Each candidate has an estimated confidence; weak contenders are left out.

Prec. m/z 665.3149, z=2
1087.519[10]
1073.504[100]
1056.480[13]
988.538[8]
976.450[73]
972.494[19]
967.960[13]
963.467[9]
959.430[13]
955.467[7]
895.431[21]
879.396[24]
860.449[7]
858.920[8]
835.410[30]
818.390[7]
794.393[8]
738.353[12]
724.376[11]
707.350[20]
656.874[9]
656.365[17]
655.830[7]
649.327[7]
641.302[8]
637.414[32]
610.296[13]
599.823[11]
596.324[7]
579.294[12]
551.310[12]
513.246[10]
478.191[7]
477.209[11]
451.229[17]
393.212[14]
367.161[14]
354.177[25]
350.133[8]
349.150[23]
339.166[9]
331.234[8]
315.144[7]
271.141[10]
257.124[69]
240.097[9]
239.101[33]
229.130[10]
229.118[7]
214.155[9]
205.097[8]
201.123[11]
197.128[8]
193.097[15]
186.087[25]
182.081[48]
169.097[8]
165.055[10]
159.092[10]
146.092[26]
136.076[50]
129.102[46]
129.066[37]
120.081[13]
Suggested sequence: AGQPPPTWQQGY (99%)
Molecular formula: C61H84N16O18
Calculated mass: 1328.6149 Da
Error: +0.2 ppm
Cleavages seen: 9 of 11
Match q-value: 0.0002
Protein: DAZ-associated protein 1 (DAZAP1, Q96EP5)
Species: Homo sapiens
Observed mass: 1328.615 Da
Order not fixed by the main ion series: A1-G2, P6-T7
Interpreted peaks: 1073.504 y9; 976.450 y8; 257.124 b3; 136.076 imm(Y); 182.081 y1; 129.066 b2; 239.101 y2; 835.410 b8; 186.087 int(GQ); 354.177 b4; 879.396 y7; 349.150 y3-H2O; 707.350 int(PPPTWQ); 451.229 b5; 367.161 y3; 393.212 int(PPPT); 1056.480 y9-NH3; 959.430 y8-NH3; 610.296 int(PPTWQ); 579.294 int(PPPTW); 738.353 int(PPTWQQ); 477.209 y4-H2O; 159.092 imm(W); 229.130 a3; 513.246 int(PTWQ); 963.467 b9; 240.097 b3-NH3; 350.133 y3-NH3; 641.302 int(PTWQQ); 315.144 int(WQ); 649.327 b7; 478.191 y4-NH3

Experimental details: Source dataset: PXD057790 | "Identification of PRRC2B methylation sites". The sample was sourced from Homo sapiens. Sample conditions: strain: HEK 293T; extract: chymotrypsin digest. Peptides were produced with chymotrypsin as the protease. Run on Q Exactive, fragmented with HCD.